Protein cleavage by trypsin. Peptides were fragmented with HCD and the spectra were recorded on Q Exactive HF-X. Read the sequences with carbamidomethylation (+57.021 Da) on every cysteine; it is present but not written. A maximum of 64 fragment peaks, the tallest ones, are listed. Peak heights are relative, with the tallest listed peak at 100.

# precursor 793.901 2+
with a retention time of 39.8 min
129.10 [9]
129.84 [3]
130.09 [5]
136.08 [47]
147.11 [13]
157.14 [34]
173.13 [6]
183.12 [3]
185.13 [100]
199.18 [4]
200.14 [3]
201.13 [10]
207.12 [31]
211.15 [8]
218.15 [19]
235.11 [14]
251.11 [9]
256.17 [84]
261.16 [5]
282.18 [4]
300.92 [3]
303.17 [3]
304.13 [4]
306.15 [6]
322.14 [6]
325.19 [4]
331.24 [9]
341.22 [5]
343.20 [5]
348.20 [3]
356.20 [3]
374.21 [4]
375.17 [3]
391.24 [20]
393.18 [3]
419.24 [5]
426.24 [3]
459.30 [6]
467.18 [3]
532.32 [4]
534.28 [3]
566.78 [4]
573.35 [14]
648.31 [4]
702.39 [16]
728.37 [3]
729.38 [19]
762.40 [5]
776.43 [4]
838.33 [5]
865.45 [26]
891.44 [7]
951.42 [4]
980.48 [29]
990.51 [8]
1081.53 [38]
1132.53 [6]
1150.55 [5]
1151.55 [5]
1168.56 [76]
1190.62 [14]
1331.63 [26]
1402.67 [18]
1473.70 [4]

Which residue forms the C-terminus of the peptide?
K = lysine.

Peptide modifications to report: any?
No, none to report.

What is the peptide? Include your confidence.
- LAAYSTDYENQIAK [99%]

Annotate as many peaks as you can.
b2 at 185.13; b3 at 256.17; y10 at 1168.56; immonium Y at 136.08; y9 at 1081.53; a2 at 157.14; int. AY-CO at 207.12; y8 at 980.48; y11 at 1331.63; y7 at 865.45; a4 at 391.24; y2 at 218.15; y12 at 1402.67; y6 at 702.39; y5 at 573.35; int. AY at 235.11; y1 at 147.11; y2-NH3 at 201.13; y1-H2O at 129.10; y3 at 331.24; int. YS at 251.11; int. AYS at 322.14; y4 at 459.30; int. AAY at 306.15; y10-NH3 at 1151.55; y10-H2O at 1150.55; b4 at 419.24; y1-NH3 at 130.09; y13 at 1473.70; int. AYS-H2O at 304.13; y2-H2O at 200.14; int. AAYS at 393.18; int. NQI at 356.20; int. YSTD at 467.18

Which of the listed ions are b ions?
b2, b3 and b4.

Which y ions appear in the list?
y1, y2, y3, y4, y5, y6, y7, y8, y9, y10, y11, y12 and y13.

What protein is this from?
ABC transporter permease (CKN69_01445, A0A7Z8G6W0, Carnobacterium divergens), residues 224 to 237.

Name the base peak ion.
m/z 185.13: b2, the first 2 residues (LA), charge 1+.